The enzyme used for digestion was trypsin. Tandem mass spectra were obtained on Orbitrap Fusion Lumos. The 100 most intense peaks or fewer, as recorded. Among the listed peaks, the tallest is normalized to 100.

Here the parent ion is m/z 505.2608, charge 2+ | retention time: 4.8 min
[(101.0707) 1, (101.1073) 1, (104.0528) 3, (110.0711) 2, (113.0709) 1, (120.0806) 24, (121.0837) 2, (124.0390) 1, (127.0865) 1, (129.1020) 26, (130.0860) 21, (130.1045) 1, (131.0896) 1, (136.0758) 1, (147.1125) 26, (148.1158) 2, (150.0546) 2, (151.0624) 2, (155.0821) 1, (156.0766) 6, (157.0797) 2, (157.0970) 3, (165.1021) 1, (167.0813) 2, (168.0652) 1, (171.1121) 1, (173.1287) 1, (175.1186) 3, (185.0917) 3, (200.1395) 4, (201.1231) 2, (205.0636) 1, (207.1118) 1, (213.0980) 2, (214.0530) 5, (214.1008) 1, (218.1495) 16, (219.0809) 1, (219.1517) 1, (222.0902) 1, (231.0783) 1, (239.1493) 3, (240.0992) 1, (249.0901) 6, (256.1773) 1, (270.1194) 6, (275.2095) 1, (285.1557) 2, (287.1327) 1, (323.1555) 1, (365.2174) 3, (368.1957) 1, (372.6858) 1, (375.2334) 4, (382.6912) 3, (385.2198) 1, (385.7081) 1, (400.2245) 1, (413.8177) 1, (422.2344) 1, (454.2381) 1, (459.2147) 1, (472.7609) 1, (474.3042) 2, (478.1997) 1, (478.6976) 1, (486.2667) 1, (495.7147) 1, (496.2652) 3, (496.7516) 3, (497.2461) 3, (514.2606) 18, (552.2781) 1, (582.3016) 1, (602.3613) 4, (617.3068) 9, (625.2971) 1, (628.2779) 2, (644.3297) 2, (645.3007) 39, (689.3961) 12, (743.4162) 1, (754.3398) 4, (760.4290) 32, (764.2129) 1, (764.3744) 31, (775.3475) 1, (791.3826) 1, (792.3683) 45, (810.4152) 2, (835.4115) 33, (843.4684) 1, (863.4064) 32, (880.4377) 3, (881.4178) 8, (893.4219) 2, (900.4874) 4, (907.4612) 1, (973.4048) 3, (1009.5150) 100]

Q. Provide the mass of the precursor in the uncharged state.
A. Applying (m/z − 1.00728) × 2 yields 1008.507 Da.

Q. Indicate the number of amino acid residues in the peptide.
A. It has 8 residues.

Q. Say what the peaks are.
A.
* 147.1125 = y1
* 218.1495 = y2
* 365.2174 = y3
* 625.2971 = y5
* 754.3398 = y6
* 256.1773 = b2
* 385.2198 = b3
* 514.2606 = b4
* 645.3007 = b5
* 323.1555 = b5^2
* 792.3683 = b6
* 863.4064 = b7
* 129.1020 = y1-18
* 130.0860 = y1-17
* 200.1395 = y2-18
* 201.1231 = y2-17
* 893.4219 = y7-17
* 239.1493 = b2-17
* 368.1957 = b3-17
* 628.2779 = b5-17
* 775.3475 = b6-17
* 486.2667 = a4
* 617.3068 = a5
* 764.3744 = a6
* 835.4115 = a7
* 1009.5150 = prec
* 101.1073 = imm K
* 104.0528 = imm M
* 120.0806 = imm F
* 121.0837 = imm F isotope
* 130.1045 = y1-18 isotope
* 131.0896 = y1-17 isotope
* 148.1158 = y1 isotope
* 219.1517 = y2 isotope

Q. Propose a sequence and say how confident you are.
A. VREEMFAK
Confidence in the match: 99%